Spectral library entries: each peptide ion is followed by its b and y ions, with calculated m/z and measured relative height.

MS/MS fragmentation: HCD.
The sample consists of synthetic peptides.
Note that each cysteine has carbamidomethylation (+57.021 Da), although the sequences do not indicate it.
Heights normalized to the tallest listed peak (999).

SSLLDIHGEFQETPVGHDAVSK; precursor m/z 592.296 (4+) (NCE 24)
147.113 : 35 (y1)
175.071 : 292 (b2)
234.145 : 40 (y2)
288.155 : 93 (b3)
328.672 : 9 (y6 2+)
357.182 : 11 (y7 2+)
401.239 : 36 (b4)
404.250 : 16 (y4)
455.243 : 169 (y9 2+)
472.237 : 11 (y13 3+)
476.740 : 9 (b9 2+)
505.767 : 110 (y10 2+)
516.266 : 19 (b5)
519.277 : 10 (y5)
570.288 : 57 (y11 2+)
579.945 : 50 (y16 3+)
614.304 : 14 (b11 2+)
617.639 : 181 (y17 3+)
634.318 : 15 (y12 2+)
655.982 : 368 (y18 3+)
678.825 : 26 (b12 2+)
693.676 : 963 (y19 3+)
707.852 : 23 (y13 2+)
713.358 : 63 (y7)
731.371 : 999 (y20 3+)
760.382 : 188 (y21 3+)
772.373 : 9 (y14 2+)
800.884 : 87 (y15 2+)
812.426 : 19 (y8)
869.413 : 53 (y16 2+)
909.479 : 179 (y9)
925.955 : 9 (y17 2+)
952.473 : 14 (b9)
983.469 : 24 (y18 2+)
1010.527 : 21 (y10)
1099.542 : 11 (b10)

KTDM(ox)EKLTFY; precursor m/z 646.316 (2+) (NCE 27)
182.081 : 311 (y1)
230.150 : 123 (b2)
329.150 : 999 (y2)
345.177 : 202 (b3)
375.179 : 17 (b6 2+)
430.197 : 124 (y3)
431.721 : 62 (b7 2+)
482.244 : 297 (b8 2+)
492.212 : 45 (b4)
543.281 : 36 (y4)
555.779 : 907 (b9 2+)
582.268 : 13 (y9 2+)
621.255 : 177 (b5)
671.376 : 75 (y5)
749.350 : 222 (b6)
800.419 : 42 (y6)
862.434 : 271 (b7)
947.454 : 75 (y7)
963.482 : 338 (b8)
1062.481 : 109 (y8)
1110.550 : 56 (b9)
1163.529 : 176 (y9)

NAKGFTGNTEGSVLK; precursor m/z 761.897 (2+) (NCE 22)
147.113 : 57 (y1)
186.087 : 44 (b2)
260.197 : 115 (y2)
314.182 : 228 (b3)
359.265 : 34 (y3)
371.204 : 37 (b4)
503.319 : 119 (y5)
518.272 : 226 (b5)
619.320 : 111 (b6)
669.357 : 999 (y13 2+)
704.875 : 159 (y14 2+)
904.473 : 193 (y9)
1005.521 : 270 (y10)
1020.474 : 54 (b10)
1152.589 : 121 (y11)
1209.611 : 879 (y12)
1263.596 : 129 (b13)
1376.680 : 65 (b14)

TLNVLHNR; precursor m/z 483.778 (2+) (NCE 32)
175.119 : 163 (y1)
215.139 : 269 (b2)
270.156 : 34 (y4 2+)
289.162 : 120 (y2)
319.690 : 35 (y5 2+)
329.182 : 237 (b3)
376.712 : 187 (y6 2+)
426.221 : 382 (y3)
428.250 : 137 (b4)
433.254 : 89 (y7 2+)
539.305 : 657 (y4)
541.334 : 5 (b5)
638.373 : 305 (y5)
752.416 : 999 (y6)
865.500 : 25 (y7)

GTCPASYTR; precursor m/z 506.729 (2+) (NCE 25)
159.076 : 35 (b2)
175.119 : 7 (y1)
276.167 : 13 (y2)
299.153 : 1 (y5 2+)
319.107 : 99 (b3)
347.680 : 65 (y6 2+)
416.160 : 6 (b4)
427.695 : 548 (y7 2+)
439.230 : 30 (y3)
478.219 : 7 (y8 2+)
487.197 : 8 (b5)
526.262 : 56 (y4)
574.229 : 5 (b6)
597.299 : 51 (y5)
694.352 : 999 (y6)
737.292 : 1 (b7)
838.340 : 1 (b8)
854.383 : 111 (y7)

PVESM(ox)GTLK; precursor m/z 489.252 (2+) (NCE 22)
147.113 : 78 (y1)
197.128 : 624 (b2)
260.197 : 27 (y2)
326.171 : 135 (b3)
418.266 : 20 (y4)
440.726 : 33 (y8 2+)
652.333 : 171 (y6)
781.376 : 999 (y7)
831.392 : 46 (b8)
880.444 : 232 (y8)

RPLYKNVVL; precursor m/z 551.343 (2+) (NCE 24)
132.102 : 8 (y1)
231.170 : 118 (y2)
254.161 : 25 (b2)
330.239 : 6 (y3)
367.245 : 38 (b3)
386.727 : 10 (b6 2+)
436.261 : 283 (b7 2+)
485.795 : 999 (b8 2+)
530.309 : 117 (b4)
572.377 : 12 (y5)
658.404 : 90 (b5)
772.446 : 44 (b6)
871.515 : 140 (b7)
945.577 : 30 (y8)

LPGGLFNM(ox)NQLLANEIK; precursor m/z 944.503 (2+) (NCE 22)
147.113 : 110 (y1)
211.144 : 49 (b2)
260.197 : 217 (y2)
268.166 : 21 (b3)
325.187 : 83 (b4)
389.239 : 109 (y3)
438.271 : 197 (b5)
503.282 : 277 (y4)
574.320 : 410 (y5)
585.340 : 195 (b6)
687.404 : 227 (y6)
699.382 : 70 (b7)
725.872 : 30 (y12 2+)
782.414 : 31 (y13 2+)
810.924 : 54 (y14 2+)
839.435 : 486 (y15 2+)
846.418 : 65 (b8)
887.961 : 999 (y16 2+)
928.546 : 55 (y8)
960.461 : 38 (b9)
1042.589 : 102 (y9)
1088.519 : 89 (b10)
1189.625 : 75 (y10)
1201.603 : 150 (b11)
1314.688 : 190 (b12)
1385.725 : 147 (b13)
1450.736 : 149 (y12)
1499.767 : 39 (b14)
1628.810 : 113 (b15)
1741.894 : 57 (b16)

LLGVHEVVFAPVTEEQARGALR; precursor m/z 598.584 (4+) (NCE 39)
175.119 : 999 (y1)
215.138 : 229 (y6 3+)
227.175 : 160 (b2)
284.197 : 70 (b3)
288.203 : 148 (y2)
386.233 : 76 (y7 2+)
416.262 : 147 (y4)
450.754 : 100 (y8 2+)
515.275 : 116 (y9 2+)
520.324 : 57 (b5)
565.799 : 565 (y10 2+)
615.333 : 346 (y11 2+)
649.367 : 232 (b6)
663.860 : 538 (y12 2+)
699.378 : 212 (y13 2+)
746.414 : 253 (b14 2+)
748.435 : 260 (b7)
847.504 : 181 (b8)
936.502 : 60 (y17 2+)

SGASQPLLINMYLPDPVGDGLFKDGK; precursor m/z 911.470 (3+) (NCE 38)
145.061 : 689 (b2)
147.113 : 155 (y1)
204.134 : 232 (y2)
216.098 : 999 (b3)
303.130 : 284 (b4)
319.161 : 276 (y3)
431.188 : 127 (b5)
447.256 : 323 (y4)
566.803 : 155 (y11 2+)
594.325 : 326 (y5)
641.325 : 80 (b7)
707.409 : 105 (y6)
754.409 : 145 (b8)
764.430 : 698 (y7)
867.493 : 116 (b9)
876.437 : 81 (y16 2+)
879.457 : 200 (y8)
936.479 : 652 (y9)
981.536 : 148 (b10)
1035.547 : 114 (y10)
1132.600 : 954 (y11)
1344.679 : 504 (y13)
1457.763 : 77 (y14)

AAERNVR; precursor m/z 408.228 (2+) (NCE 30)
143.081 : 601 (b2)
175.119 : 999 (y1)
272.669 : 678 (y4 2+)
274.187 : 121 (y2)
428.225 : 125 (b4)
542.268 : 187 (b5)
641.337 : 399 (b6)

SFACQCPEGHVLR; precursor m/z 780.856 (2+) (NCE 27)
175.119 : 115 (y1)
235.108 : 230 (b2)
288.203 : 137 (y2)
306.145 : 145 (b3)
387.271 : 135 (y3)
466.175 : 125 (b4)
524.330 : 63 (y4)
548.272 : 50 (y9 2+)
581.352 : 184 (y5)
594.234 : 77 (b5)
628.287 : 353 (y10 2+)
663.806 : 554 (y11 2+)
710.394 : 38 (y6)
737.340 : 77 (y12 2+)
754.265 : 101 (b6)
807.447 : 999 (y7)
967.478 : 570 (y8)
1095.536 : 284 (y9)
1174.440 : 44 (b10)
1255.567 : 172 (y10)
1273.509 : 61 (b11)
1326.604 : 128 (y11)
1386.593 : 75 (b12)